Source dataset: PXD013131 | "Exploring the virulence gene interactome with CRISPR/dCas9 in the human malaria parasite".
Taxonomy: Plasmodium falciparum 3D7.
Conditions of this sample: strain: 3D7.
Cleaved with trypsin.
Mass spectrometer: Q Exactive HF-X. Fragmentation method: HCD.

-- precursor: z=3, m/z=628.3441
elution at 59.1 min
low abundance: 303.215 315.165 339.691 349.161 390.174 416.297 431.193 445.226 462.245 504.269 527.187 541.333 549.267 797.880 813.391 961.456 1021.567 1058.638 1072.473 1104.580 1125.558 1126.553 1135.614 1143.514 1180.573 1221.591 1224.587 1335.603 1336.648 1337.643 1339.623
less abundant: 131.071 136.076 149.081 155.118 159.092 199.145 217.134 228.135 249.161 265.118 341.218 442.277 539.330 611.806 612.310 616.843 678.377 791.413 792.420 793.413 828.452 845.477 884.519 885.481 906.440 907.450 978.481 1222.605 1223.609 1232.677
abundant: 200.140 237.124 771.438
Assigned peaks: 200.140 [a2]; 771.438 [y6]; 136.076 [immonium Y]; 228.135 [b2]; 616.843 [y10(2+)]; 828.452 [y13(2+)]; 884.519 [y7]; 1232.677 [y10]; 341.218 [b3]; 349.161 [int(PNH)]; 416.297 [y3]; 1021.567 [y8]; 462.245 [int(PNHL)]; 303.215 [y2]; 1135.614 [y9]
Matches:
- NILYFPNHLPEELRK, probability 99%
Mods: none | Chemical formula: C88H135N23O23 | Monoisotopic mass: 1882.0101 Da | Explained intensity: 38% | Backbone bonds with an ion: 9 of 14 | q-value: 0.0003 | Protein match: Cytoadherence linked asexual protein 9 (PF3D7_0935800, Q8I2G2) | Taxon: Plasmodium falciparum | Measured neutral mass: 1882.010 Da